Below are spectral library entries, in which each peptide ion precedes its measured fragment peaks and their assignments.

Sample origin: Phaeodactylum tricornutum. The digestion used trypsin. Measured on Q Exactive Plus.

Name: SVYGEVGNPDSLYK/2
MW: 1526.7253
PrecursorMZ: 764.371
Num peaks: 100
110.071 9
114.091 3
120.081 12
129.065 6
129.102 32 y1-H2O
130.086 8 y1-NH3
136.075 100 imm(Y)
141.101 3
143.081 3
143.117 8
147.112 15 y1
155.081 7
157.096 4 VG internal
158.091 4
159.077 5 GE-CO internal
159.112 61 a2
171.112 6
172.071 3 GN internal
173.092 3
175.118 14
181.096 3
183.112 5 SL-H2O internal
183.149 3
185.091 3 PD-CO internal
186.087 4
186.123 3
187.071 9 GE internal
187.107 28 b2
193.096 7 YG-CO internal
197.128 3
199.106 3
200.102 9
200.138 3
201.123 9 SL internal
202.082 4
204.133 6
213.086 7 PD internal
214.154 5
215.138 4
221.091 23 YG internal
226.118 5
228.133 3
229.116 4 EV internal
232.141 3
235.143 3
240.133 3
242.148 4
243.147 3
244.128 4
254.149 3
258.143 3
271.138 10 VGN internal
272.171 5
282.107 3 PDS-H2O internal
286.138 6 GEV internal
299.170 5
300.118 6 PDS internal
310.175 13 y2
311.173 3
322.139 4
332.157 3 b3-H2O
348.153 3
350.133 33 YGE internal
389.180 3 b4-H2O
395.193 4
407.195 3
413.203 7 PDSL internal
421.205 4
423.259 5 y3
449.203 5 VYGE internal
490.225 3
508.238 3 a5
510.291 17 y4
518.218 5 b5-H2O
536.231 4 b5
548.270 4
566.251 4
576.260 4 PDSLY internal
584.266 6
603.244 3
625.316 3 y5
704.363 3 y6-H2O
722.369 40 y6
729.398 3
747.811 9
748.309 9
836.410 8 y7
874.481 4
893.432 43 y8
992.502 24 y9
1030.571 6
1101.597 3
1121.547 5 y10
1146.624 3
1160.546 3 y11-H2O
1169.606 3
1178.563 22 y11
1217.655 3
1230.641 4
1341.623 9 y12
Confidence: very high, 99%

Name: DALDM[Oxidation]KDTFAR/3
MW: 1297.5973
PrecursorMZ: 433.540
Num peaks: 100
96.044 4
98.984 100
98.991 2
99.055 7
101.071 8
102.055 17
110.071 34
112.087 5 imm(R-NH3)
113.070 5
114.054 4
115.086 5
116.070 4
120.080 65 imm(F)
127.086 12
129.065 11
129.102 80
130.064 7
130.086 15
136.075 37
141.065 19
141.101 5
143.117 18
147.112 14
149.022 5
155.080 7
157.133 19
158.091 12 y1-NH3
159.075 89 a2
167.092 3
169.059 3 b2-H2O
169.132 7
171.075 5
171.111 6
173.127 5
175.086 11
175.118 49 y1
182.044 11
183.112 6
185.127 9
185.163 4
186.122 6
187.070 23 b2
187.142 7
195.075 4
195.111 4
197.128 16
199.070 9
201.122 10
204.133 7
208.952 23
210.949 29
212.137 9
212.946 4
215.114 5
215.137 14
226.118 2
229.114 8
232.139 6
235.118 4
243.132 5
246.155 16 y2
254.148 6
263.068 5
272.170 5
288.201 4
315.175 8
320.917 7
322.913 6
329.190 6
331.681 9
343.170 4
369.199 10 y6 2+
391.160 4 DM[Oxidation]K internal
393.223 12 y3
402.200 4
402.244 4
410.716 14 y7-CH4SO 2+
428.257 6
442.715 22 y7 2+
459.224 4
459.721 5
468.230 18
469.239 3
487.261 8
494.269 32 y4
500.240 9
500.726 6
516.243 7
524.769 9 y9-CH4SO 2+
556.771 8 y9 2+
565.307 9
585.273 4
586.321 7
609.294 48 y5
613.267 6
627.331 4
662.353 4
719.377 6 y6-H2O
737.391 24 y6
820.424 6 y7-CH4SO
Confidence: very high, 99%